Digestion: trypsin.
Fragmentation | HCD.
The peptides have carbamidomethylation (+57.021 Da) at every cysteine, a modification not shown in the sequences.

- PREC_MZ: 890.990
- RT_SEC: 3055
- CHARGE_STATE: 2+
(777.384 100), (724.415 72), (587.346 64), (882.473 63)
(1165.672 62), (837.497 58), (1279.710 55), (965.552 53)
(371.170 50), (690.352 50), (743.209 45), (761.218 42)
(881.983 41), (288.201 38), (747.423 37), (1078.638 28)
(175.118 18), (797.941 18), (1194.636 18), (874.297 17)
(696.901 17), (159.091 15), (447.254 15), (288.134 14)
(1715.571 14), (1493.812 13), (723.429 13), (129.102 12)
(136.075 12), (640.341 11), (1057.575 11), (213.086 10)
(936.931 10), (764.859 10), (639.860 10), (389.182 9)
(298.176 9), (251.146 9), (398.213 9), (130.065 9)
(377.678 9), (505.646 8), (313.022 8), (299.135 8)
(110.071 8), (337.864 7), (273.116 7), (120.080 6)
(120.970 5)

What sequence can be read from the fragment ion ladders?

Precursor: m/z 890.990; charge: 2+; neutral mass: 1779.965 Da.

y series, reading in from the C-terminus, initial value water plus a proton (19.018):
y1 175.118: +156.100 = R
y2 288.201: +113.083 = L/I
y 587.346: +299.145 = possibly L/I + W
y 724.415: +137.069 = H
y 837.497: +113.082 = L/I
y 965.552: +128.055 = Q
y 1078.638: +113.086 = L/I
y 1165.672: +87.034 = S
y 1279.710: +114.038 = N
Going from the last y ion to the whole peptide (MH+): 501.26 = an unresolved gap

b series read N-terminus first; origin at a proton (1.007):
b2 288.134: +287.127 = possibly M + R, or T + W
b3 389.182: +101.048 = T
b 1057.575: +668.393 = an unresolved gap
b 1194.636: +137.061 = H

Across the two ladders, b 389.182 to the complement of y 1279.710: 113.09 = L/I

Reading, N- to C-terminus: [287.127 Da]TLNSLQLH[299.145 Da]LR (unresolved stretches are given as masses). Read L as L or I.

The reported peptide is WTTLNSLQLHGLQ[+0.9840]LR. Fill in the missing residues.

Gap 287.127 -> WT (287.127)
Gap 299.145 -> GLQ[+0.9840] (299.148)
Peptide mass: 1779.963 Da (calculated).

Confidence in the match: 99%
Peak annotations:
* 110.071 = immonium H
* 159.091 = immonium W
* 175.118 = y1
* 288.134 = b2
* 288.201 = y2
* 371.170 = b3-H2O
* 389.182 = b3
* 587.346 = y5
* 696.901 = y12 2+
* 724.415 = y6
* 747.423 = y13 2+
* 797.941 = y14 2+
* 837.497 = y7
* 881.983 = prec-H2O 2+
* 882.473 = prec-NH3 2+
* 965.552 = y8
* 1057.575 = b9
* 1078.638 = y9
* 1165.672 = y10
* 1194.636 = b10
* 1279.710 = y11